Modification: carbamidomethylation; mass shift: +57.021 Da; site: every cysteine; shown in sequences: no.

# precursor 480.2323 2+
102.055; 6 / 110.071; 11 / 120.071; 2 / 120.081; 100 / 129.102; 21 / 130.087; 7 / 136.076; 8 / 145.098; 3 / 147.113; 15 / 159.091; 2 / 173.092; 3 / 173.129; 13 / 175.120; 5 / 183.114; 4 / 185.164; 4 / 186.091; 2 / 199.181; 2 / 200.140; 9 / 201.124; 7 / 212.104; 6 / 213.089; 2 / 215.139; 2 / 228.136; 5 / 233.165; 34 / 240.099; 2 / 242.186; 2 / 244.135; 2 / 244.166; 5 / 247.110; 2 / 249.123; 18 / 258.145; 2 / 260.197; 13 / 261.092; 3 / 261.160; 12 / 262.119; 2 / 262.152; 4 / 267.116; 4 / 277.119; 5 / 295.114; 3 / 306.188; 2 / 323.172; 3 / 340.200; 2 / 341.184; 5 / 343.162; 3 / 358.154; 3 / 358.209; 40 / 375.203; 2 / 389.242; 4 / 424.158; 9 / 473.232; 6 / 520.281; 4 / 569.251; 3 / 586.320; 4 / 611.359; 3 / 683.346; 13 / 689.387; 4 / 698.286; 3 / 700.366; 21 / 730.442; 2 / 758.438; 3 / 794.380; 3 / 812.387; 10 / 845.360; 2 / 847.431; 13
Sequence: FEYMELK
How sure: high, 99%
Calculated mass: 958.4470 Da
Bond coverage: 6 of 6
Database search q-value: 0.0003
Precursor neutral mass: 958.450 Da
Residues the ladder does not order: none
What each peak is:
102.055; 6 [imm E] / 110.071; 11 [?] / 120.071; 2 [?] / 120.081; 100 [imm F] / 129.102; 21 [y1-H2O+] / 130.087; 7 [y1-NH3+] / 136.076; 8 [imm Y] / 145.098; 3 [?] / 147.113; 15 [y1+] / 159.091; 2 [?] / 173.092; 3 [?] / 173.129; 13 [?] / 175.120; 5 [?] / 183.114; 4 [?] / 185.164; 4 [?] / 186.091; 2 [?] / 199.181; 2 [?] / 200.140; 9 [?] / 201.124; 7 [?] / 212.104; 6 [?] / 213.089; 2 [?] / 215.139; 2 [?] / 228.136; 5 [?] / 233.165; 34 [?] / 240.099; 2 [?] / 242.186; 2 [y2-H2O+] / 244.135; 2 [?] / 244.166; 5 [?] / 247.110; 2 [?] / 249.123; 18 [a2+] / 258.145; 2 [?] / 260.197; 13 [y2+] / 261.092; 3 [?] / 261.160; 12 [?] / 262.119; 2 [?] / 262.152; 4 [?] / 267.116; 4 [?] / 277.119; 5 [b2+] / 295.114; 3 [?] / 306.188; 2 [?] / 323.172; 3 [?] / 340.200; 2 [?] / 341.184; 5 [?] / 343.162; 3 [?] / 358.154; 3 [?] / 358.209; 40 [?] / 375.203; 2 [?] / 389.242; 4 [y3+] / 424.158; 9 [int(EYM)] / 473.232; 6 [?] / 520.281; 4 [y4+] / 569.251; 3 [?] / 586.320; 4 [?] / 611.359; 3 [?] / 683.346; 13 [y5+] / 689.387; 4 [?] / 698.286; 3 [?] / 700.366; 21 [?] / 730.442; 2 [?] / 758.438; 3 [?] / 794.380; 3 [y6-H2O+] / 812.387; 10 [y6+] / 845.360; 2 [?] / 847.431; 13 [?]

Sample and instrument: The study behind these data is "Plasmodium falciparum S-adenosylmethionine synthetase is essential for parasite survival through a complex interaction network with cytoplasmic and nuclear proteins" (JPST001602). Sample details: organism: Plasmodium falciparum; strain: NF54; extract: streptavidin pull-down of biotinylated proteins; method: nanoLC-MS/MS Orbitrap Exploris 480 DDA positive mode. The digesting enzyme was trypsin. Note that fragmentation was by HCD.